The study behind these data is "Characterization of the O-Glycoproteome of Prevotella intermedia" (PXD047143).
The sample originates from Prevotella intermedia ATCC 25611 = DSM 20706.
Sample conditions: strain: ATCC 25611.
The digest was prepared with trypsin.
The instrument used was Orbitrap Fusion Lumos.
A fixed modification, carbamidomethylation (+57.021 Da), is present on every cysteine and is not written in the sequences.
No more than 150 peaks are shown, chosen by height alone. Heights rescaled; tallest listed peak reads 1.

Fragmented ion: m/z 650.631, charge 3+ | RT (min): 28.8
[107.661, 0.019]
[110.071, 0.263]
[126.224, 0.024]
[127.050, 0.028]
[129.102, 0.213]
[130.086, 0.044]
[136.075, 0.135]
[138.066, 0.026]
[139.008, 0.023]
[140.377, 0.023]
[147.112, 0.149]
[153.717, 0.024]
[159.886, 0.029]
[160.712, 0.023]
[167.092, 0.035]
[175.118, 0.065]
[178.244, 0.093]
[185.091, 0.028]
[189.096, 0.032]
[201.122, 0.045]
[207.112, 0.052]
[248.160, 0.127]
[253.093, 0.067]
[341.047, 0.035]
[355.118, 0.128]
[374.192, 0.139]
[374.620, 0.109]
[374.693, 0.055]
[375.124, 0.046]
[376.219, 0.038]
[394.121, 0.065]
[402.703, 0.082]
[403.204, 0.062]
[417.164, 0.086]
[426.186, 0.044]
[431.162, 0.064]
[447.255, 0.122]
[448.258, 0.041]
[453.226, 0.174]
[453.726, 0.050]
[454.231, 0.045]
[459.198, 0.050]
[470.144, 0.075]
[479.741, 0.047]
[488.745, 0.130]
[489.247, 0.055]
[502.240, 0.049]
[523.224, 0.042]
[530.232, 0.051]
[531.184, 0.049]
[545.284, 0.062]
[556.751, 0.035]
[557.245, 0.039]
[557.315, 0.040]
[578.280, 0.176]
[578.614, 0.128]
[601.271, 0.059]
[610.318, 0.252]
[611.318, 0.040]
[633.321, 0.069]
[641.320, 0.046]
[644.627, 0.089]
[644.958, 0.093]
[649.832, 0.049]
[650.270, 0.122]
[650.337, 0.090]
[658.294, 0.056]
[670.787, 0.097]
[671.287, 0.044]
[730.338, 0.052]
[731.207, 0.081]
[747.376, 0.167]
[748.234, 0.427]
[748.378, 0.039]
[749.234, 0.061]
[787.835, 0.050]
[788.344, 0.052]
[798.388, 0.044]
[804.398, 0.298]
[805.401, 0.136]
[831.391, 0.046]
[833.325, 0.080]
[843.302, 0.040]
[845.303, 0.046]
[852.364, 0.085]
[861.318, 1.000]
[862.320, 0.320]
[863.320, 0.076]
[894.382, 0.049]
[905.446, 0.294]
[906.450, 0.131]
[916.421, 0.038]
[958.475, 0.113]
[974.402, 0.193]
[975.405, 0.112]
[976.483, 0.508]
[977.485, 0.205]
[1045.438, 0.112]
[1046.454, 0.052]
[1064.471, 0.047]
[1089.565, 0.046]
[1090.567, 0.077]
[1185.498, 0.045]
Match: CGHDYDLIATGHYAQTK (99%)
Modified residues: only the fixed ones | Elemental formula: C84H124N24O28S | Monoisotopic mass: 1948.8738 Da | Intensity explained: 80% | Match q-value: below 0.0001
Fragment assignments:
| m/z | ion |
|---|---|
| 110.071 | immonium H |
| 129.102 | y1-H2O |
| 130.086 | y1-NH3 |
| 136.075 | immonium Y |
| 147.112 | y1 |
| 248.160 | y2 |
| 253.093 | HD internal |
| 355.118 | b3 |
| 374.192 | y6++ |
| 374.620 | b6++ |
| 374.693 | y6++ 13C |
| 375.124 | b6++ 13C |
| 376.219 | y3 |
| 394.121 | DYD internal |
| 402.703 | y7++ |
| 403.204 | y7++ 13C |
| 431.162 | b7++ |
| 447.255 | y4 |
| 448.258 | y4 13C |
| 453.226 | y8++ |
| 453.726 | y8++ 13C |
| 454.231 | y8++ 13C2 |
| 459.198 | TGHY internal |
| 470.144 | b4 |
| 479.741 | y9-H2O++ |
| 488.745 | y9++ |
| 489.247 | y9++ 13C |
| 523.224 | b9++ |
| 531.184 | HDYD internal |
| 545.284 | y10++ |
| 578.280 | y15+++ |
| 578.614 | y15+++ 13C |
| 610.318 | y5 |
| 611.318 | y5 13C |
| 644.627 | prec-H2O+++ |
| 644.958 | prec-H2O+++ 13C |
| 670.787 | b12++ |
| 671.287 | b12++ 13C |
| 747.376 | y6 |
| 748.234 | b6 |
| 748.378 | y6 13C |
| 749.234 | b6 13C |
| 787.835 | b14++ |
| 788.344 | b14++ 13C |
| 798.388 | y14++ |
| 804.398 | y7 |
| 805.401 | y7 13C |
| 833.325 | a7 |
| 843.302 | b7-H2O |
| 861.318 | b7 |
| 862.320 | b7 13C |
| 863.320 | b7 13C2 |
| 905.446 | y8 |
| 906.450 | y8 13C |
| 958.475 | y9-H2O |
| 974.402 | b8 |
| 975.405 | b8 13C |
| 976.483 | y9 |
| 977.485 | y9 13C |
| 1045.438 | b9 |
| 1089.565 | y10 |
| 1185.498 | b11-H2O |